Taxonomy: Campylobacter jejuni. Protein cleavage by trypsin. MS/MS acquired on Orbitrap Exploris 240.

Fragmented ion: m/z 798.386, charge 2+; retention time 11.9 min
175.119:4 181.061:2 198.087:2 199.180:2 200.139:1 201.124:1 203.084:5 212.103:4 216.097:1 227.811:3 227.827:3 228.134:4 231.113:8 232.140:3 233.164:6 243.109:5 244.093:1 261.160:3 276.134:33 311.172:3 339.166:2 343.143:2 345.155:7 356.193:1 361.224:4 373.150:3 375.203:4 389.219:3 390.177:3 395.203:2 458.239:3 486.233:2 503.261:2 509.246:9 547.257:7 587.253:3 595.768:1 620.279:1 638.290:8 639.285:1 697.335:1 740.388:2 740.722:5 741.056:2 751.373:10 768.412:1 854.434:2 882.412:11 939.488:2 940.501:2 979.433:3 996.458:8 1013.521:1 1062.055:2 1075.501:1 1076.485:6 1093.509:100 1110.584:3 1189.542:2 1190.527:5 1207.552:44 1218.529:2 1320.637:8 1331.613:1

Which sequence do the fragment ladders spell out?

The 2+ precursor ion, m/z 798.386, has neutral mass 1594.757 Da.

Stepping through the y ions from the C-terminus, beginning from water plus a proton (19.018):
y1 175.119: +156.101 = R
y2 232.140: +57.021 = G
y3 395.203: +163.063 = Y
y4 509.246: +114.043 = N
y5 638.290: +129.044 = E
y6 751.373: +113.083 = L/I
y7 882.412: +131.039 = M
y8 996.458: +114.046 = N
y9 1093.509: +97.051 = P
y10 1207.552: +114.043 = N
y11 1320.637: +113.085 = L/I
Final y -> MH+: 275.13 = maybe F + Q, or K + M(+15.99); order not shown

b series, read from the N-terminus, beginning at a proton (1.007):
b(n) 276.134: +275.127 = maybe F + Q, or K + M(+15.99); order not shown
b(n) 389.219: +113.085 = L/I
b(n) 503.261: +114.042 = N

Sequence with mass gaps: (275.127 Da)LNPNMLENYGR. Mass does not tell L from I, so L stands for either.

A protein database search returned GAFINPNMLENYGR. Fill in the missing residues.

GAF weighs 275.127, for the gap of 275.127.
Peptide mass: 1594.756 Da (calculated).

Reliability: 99%
Annotation: y1 at 175.12 | y2 at 232.14 | y3 at 395.20 | y4 at 509.25 | y5 at 638.29 | y6 at 751.37 | y7 at 882.41 | y8 at 996.46 | y9 at 1093.51 | y9^2+ at 547.26 | y10 at 1207.55 | y11 at 1320.64 | b3 at 276.13 | b4 at 389.22 | b5 at 503.26 | y5-H2O at 620.28 | y8-NH3 at 979.43 | y9-H2O at 1075.50 | y9-NH3 at 1076.49 | y10-H2O at 1189.54 | y10-NH3 at 1190.53 | y10-NH3^2+ at 595.77 | b5-NH3 at 486.23 | b7-NH3 at 697.34 | a4 at 361.22 | int(IN-CO) at 200.14 | int(NP) at 212.10 | int(EN-CO) at 216.10 | int(IN) at 228.13 | int(FI-CO) at 233.16 | int(EN) at 244.09 | int(FI) at 261.16 | int(PNM) at 343.14 | int(FIN) at 375.20